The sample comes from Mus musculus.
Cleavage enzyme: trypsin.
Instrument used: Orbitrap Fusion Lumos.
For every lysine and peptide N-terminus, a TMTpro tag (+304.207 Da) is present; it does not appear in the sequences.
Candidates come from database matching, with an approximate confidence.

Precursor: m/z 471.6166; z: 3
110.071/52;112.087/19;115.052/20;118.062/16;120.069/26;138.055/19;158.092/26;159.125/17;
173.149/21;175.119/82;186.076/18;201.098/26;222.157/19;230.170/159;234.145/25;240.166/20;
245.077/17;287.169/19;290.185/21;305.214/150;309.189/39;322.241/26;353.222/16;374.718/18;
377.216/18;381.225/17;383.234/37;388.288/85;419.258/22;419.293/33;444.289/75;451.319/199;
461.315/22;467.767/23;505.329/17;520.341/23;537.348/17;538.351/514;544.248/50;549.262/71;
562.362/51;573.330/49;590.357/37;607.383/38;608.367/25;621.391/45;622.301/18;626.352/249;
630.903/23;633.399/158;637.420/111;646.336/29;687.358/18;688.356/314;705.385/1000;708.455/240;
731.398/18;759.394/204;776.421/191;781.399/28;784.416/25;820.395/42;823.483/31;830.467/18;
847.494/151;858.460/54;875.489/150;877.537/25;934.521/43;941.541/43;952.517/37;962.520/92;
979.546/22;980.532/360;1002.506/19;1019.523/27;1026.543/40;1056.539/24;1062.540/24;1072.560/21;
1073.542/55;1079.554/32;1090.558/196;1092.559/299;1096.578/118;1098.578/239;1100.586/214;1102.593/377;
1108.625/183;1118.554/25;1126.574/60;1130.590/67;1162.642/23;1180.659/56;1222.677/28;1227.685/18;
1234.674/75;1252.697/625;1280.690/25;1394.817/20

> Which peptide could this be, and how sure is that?
REDAVSK
Conf.: 99%

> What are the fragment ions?
705.385,b_3
538.351,y_2
688.356,b_3-NH3
708.455,y_4
759.394,b_4-NH3
451.319,y_1
776.421,b_4
847.494,a_5
305.214,intact tag
875.489,b_5
637.420,y_3
962.520,b_6
858.460,b_5-NH3
562.362,a_2
573.330,b_2-NH3
934.521,y_6-H2O
952.517,y_6
590.357,b_2
823.483,y_5
520.341,y_2-H2O
461.315,b_1
287.169,b_2-NH3 2+
112.087,immonium R-NH3

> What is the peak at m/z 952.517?
The m/z 952.517 peak is y_6, meaning the last 6 residues (EDAVSK), charge 1+.

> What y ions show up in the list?
y1, y2, y3, y4, y5 and y6.

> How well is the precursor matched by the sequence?
The calculated m/z equals 471.6166; accordingly, the error equals 0.0 ppm.